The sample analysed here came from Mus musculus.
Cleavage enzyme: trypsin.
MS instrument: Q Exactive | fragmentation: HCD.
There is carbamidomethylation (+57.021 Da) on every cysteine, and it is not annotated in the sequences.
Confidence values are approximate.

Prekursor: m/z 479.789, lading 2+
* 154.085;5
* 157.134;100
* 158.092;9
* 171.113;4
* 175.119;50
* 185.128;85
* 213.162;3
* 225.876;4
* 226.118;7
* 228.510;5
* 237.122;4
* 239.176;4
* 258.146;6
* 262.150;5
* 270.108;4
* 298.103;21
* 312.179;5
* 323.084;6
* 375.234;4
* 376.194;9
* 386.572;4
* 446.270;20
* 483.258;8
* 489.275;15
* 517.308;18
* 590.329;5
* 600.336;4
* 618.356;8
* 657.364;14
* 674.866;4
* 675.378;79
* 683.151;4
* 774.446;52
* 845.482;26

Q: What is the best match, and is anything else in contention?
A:
- IAVGTAATVR - firm

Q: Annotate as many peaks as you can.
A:
a2+: 157.134
y1-NH3+: 158.092
internal-AV: 171.113
y1+: 175.119
b2+: 185.128
internal-VGT: 258.146
y3+: 375.234
y4+: 446.270
y5+: 517.308
y6+: 618.356
y7-H2O+: 657.364
y7+: 675.378
y8+: 774.446
y9+: 845.482